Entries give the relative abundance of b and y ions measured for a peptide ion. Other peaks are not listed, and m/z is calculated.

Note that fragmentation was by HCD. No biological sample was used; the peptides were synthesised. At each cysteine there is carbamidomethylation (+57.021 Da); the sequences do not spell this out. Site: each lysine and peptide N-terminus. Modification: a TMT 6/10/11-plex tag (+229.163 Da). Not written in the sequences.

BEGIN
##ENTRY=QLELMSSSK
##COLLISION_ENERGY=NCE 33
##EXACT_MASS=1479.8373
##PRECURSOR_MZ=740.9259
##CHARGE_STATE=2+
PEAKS
[358.229, 100] "b1";
[376.276, 55] "y1";
[463.308, 22] "y2";
[471.313, 47] "b2";
[550.340, 30] "y3";
[600.355, 81] "b3";
[637.372, 62] "y4";
[713.440, 65] "b4";
[768.412, 64] "y5";
[844.480, 35] "b5";
[881.496, 53] "y6";
[931.512, 22] "b6";
[1010.539, 34] "y7";
[1018.544, 10] "b7";
[1105.576, 10] "b8";
[1123.623, 51] "y8"
END

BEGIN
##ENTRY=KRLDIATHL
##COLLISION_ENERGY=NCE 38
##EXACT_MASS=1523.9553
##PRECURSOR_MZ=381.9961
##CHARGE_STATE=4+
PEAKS
[132.102, 7] "y1";
[248.515, 4] "b2^3";
[269.161, 8] "y2";
[294.218, 2] "b1^2";
[324.552, 100] "b4^3";
[362.246, 8] "b5^3";
[370.208, 2] "y3";
[372.268, 3] "b2^2";
[385.925, 10] "b6^3";
[419.608, 3] "b7^3";
[428.810, 1] "b3^2";
[441.246, 2] "y4";
[486.324, 45] "b4^2";
[542.866, 11] "b5^2";
[578.384, 11] "b6^2";
[628.908, 2] "b7^2"
END

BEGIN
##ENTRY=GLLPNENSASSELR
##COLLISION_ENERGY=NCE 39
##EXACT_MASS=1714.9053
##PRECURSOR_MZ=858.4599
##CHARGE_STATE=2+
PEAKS
[175.119, 29] "y1";
[287.192, 46] "b1";
[288.203, 36] "y2";
[400.276, 100] "b2";
[417.246, 2] "y3";
[504.278, 4] "y4";
[513.360, 68] "b3";
[591.310, 4] "y5";
[662.347, 5] "y6";
[724.456, 8] "b5";
[749.379, 5] "y7";
[853.498, 6] "b6";
[863.422, 10] "y8";
[967.541, 3] "b7";
[992.464, 3] "y9";
[1054.573, 1] "b8";
[1106.507, 3] "y10";
[1125.610, 1] "b9";
[1203.560, 28] "y11";
[1212.642, 1] "b10";
[1316.644, 4] "y12";
[1541.801, 1] "b13"
END

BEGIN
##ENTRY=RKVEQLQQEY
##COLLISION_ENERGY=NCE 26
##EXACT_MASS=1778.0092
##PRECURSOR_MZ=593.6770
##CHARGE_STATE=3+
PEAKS
[182.081, 31] "y1";
[311.124, 6] "y2";
[439.182, 4] "y3";
[486.324, 8] "b4^2";
[550.353, 10] "b5^2";
[606.895, 22] "b6^2";
[670.924, 84] "b7^2";
[734.954, 88] "b8^2";
[799.475, 100] "b9^2"
END

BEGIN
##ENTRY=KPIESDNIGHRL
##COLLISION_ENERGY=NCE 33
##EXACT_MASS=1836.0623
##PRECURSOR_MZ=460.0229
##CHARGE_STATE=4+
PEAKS
[213.135, 6] "y3^2";
[241.645, 8] "y4^2";
[288.203, 4] "y2";
[294.218, 10] "b1^2";
[298.187, 4] "y5^2";
[342.744, 1] "b2^2";
[355.209, 1] "y6^2";
[399.286, 22] "b3^2";
[425.262, 14] "y3";
[463.807, 27] "b4^2";
[482.283, 90] "y4";
[507.323, 12] "b5^2";
[564.837, 100] "b6^2";
[587.428, 3] "b1";
[595.367, 8] "y5";
[621.858, 90] "b7^2";
[678.400, 1] "b8^2";
[709.410, 3] "y6"
END

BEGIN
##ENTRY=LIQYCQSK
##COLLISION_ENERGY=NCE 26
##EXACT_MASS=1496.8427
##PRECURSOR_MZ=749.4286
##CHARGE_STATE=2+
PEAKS
[343.254, 94] "b1";
[376.276, 21] "y1";
[456.338, 86] "b2";
[463.308, 15] "y2";
[584.397, 53] "b3";
[591.366, 15] "y3";
[747.460, 60] "b4";
[751.397, 68] "y4";
[907.491, 20] "b5";
[914.460, 69] "y5";
[1035.549, 17] "b6";
[1042.519, 97] "y6";
[1155.603, 100] "y7"
END

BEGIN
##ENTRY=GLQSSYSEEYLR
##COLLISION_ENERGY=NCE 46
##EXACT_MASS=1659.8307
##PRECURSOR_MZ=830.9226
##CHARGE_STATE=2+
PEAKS
[175.119, 100] "y1";
[287.192, 79] "b1";
[288.203, 17] "y2";
[400.276, 46] "b2";
[451.266, 22] "y3";
[528.334, 42] "b3";
[580.309, 17] "y4";
[615.366, 33] "b4";
[702.398, 43] "b5";
[709.352, 4] "y5";
[796.384, 6] "y6";
[865.462, 16] "b6";
[952.494, 11] "b7";
[959.447, 3] "y7";
[1046.479, 3] "y8";
[1081.536, 9] "b8";
[1133.511, 4] "y9";
[1210.579, 3] "b9"
END

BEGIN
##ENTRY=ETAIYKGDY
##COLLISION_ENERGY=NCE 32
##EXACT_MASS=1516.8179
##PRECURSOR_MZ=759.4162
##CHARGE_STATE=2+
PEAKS
[359.213, 22] "b1";
[460.260, 13] "b2";
[531.298, 23] "b3";
[582.855, 17] "b6^2";
[611.366, 7] "b7^2";
[644.382, 30] "b4";
[668.879, 100] "b8^2";
[711.387, 17] "y4";
[807.445, 16] "b5";
[874.451, 30] "y5";
[987.535, 13] "y6";
[1058.572, 12] "y7";
[1159.620, 24] "y8"
END

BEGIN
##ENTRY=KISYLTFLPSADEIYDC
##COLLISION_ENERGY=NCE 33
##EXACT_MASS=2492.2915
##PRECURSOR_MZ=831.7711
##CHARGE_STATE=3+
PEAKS
[179.048, 50] "y1";
[294.075, 34] "y2";
[457.139, 21] "y3";
[532.349, 14] "b5^2";
[582.873, 31] "b6^2";
[656.407, 81] "b7^2";
[712.950, 100] "b8^2";
[804.992, 6] "b10^2";
[898.024, 26] "b12^2";
[962.545, 38] "b13^2";
[1019.087, 6] "b14^2";
[1063.692, 5] "b5";
[1164.739, 6] "b6";
[1311.808, 14] "b7";
[1424.892, 24] "b8"
END

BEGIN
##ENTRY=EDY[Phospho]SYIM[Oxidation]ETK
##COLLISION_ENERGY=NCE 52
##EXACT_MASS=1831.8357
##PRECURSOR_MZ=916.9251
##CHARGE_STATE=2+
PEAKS
[359.213, 37] "b1";
[376.276, 40] "y1";
[474.240, 100] "b2";
[477.323, 15] "y2";
[606.366, 5] "y3";
[717.269, 14] "b3";
[804.301, 15] "b4";
[967.365, 4] "b5"
END

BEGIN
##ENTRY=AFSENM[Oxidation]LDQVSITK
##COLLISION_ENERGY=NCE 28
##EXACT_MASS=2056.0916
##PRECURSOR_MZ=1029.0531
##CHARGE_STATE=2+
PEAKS
[301.207, 49] "b1";
[376.276, 66] "y1";
[448.276, 44] "b2";
[477.323, 88] "y2";
[535.308, 20] "b3";
[590.407, 25] "y3";
[664.350, 44] "b4";
[677.440, 100] "y4";
[776.508, 28] "y5";
[778.393, 26] "b5";
[878.953, 4] "y13^2";
[904.567, 91] "y6";
[925.429, 18] "b6";
[1019.593, 37] "y7";
[1038.513, 13] "b7";
[1132.677, 19] "y8";
[1153.540, 43] "b8";
[1279.713, 5] "y9";
[1281.598, 9] "b9";
[1380.667, 13] "b10";
[1393.756, 7] "y10";
[1467.699, 4] "b11";
[1580.783, 6] "b12";
[1609.830, 5] "y12";
[1681.830, 2] "b13";
[1756.899, 2] "y13"
END

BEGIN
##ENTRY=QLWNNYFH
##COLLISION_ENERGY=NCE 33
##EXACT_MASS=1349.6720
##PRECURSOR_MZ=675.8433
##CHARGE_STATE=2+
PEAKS
[156.077, 100] "y1";
[303.145, 36] "y2";
[358.229, 17] "b1";
[466.208, 6] "y3";
[471.313, 25] "b2";
[580.251, 3] "y4";
[657.392, 18] "b3";
[771.435, 23] "b4";
[885.478, 56] "b5";
[1048.541, 40] "b6";
[1195.610, 23] "b7"
END

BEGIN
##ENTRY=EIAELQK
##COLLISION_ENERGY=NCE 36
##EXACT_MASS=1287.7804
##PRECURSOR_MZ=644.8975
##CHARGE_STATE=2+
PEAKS
[359.213, 100] "b1";
[376.276, 58] "y1";
[472.297, 54] "b2";
[504.334, 42] "y2";
[543.334, 40] "b3";
[617.418, 51] "y3";
[672.377, 88] "b4";
[746.461, 36] "y4";
[785.461, 47] "b5";
[817.498, 65] "y5";
[913.519, 32] "b6";
[930.582, 56] "y6"
END